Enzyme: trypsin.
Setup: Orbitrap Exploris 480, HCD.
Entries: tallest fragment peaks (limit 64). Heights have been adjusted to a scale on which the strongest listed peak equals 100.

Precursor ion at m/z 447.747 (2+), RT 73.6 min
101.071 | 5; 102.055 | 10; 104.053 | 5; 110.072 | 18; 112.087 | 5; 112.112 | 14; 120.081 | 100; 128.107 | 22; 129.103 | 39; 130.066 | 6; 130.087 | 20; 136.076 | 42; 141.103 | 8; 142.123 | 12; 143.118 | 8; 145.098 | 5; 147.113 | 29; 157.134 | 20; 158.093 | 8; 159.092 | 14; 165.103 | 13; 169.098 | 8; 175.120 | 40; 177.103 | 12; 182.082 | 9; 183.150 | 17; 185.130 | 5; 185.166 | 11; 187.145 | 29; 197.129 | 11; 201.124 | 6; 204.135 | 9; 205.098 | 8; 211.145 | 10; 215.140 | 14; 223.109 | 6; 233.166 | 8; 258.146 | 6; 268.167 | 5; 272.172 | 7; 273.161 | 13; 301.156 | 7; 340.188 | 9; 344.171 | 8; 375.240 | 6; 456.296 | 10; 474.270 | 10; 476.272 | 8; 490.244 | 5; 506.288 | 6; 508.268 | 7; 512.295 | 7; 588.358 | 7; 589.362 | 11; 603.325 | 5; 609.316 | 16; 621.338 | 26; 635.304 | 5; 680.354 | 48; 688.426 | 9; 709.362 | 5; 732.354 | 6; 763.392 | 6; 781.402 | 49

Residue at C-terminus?
Arginine [R].

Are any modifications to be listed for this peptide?
None to report.

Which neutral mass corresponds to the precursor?
With 1.00728 as the proton mass, (m/z − 1.00728) × 2 = 893.479 Da.

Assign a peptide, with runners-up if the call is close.
1. ITATFWR (secure, 99%)

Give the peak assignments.
immonium R-17 at 112.087, immonium F at 120.081, y1-17 at 158.093, immonium W at 159.092, y1 at 175.120, a2 at 187.145, b2-18 at 197.129, b2 at 215.140, b3-18 at 268.167, y2-17 at 344.171, y3 at 508.268, y4 at 609.316, y5 at 680.354, y6-18 at 763.392, y6 at 781.402

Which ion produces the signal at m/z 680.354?
Ion y5 is the peak at m/z 680.354: the last 5 residues (ATFWR), charge 1+.

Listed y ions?
y1, y3, y4, y5 and y6.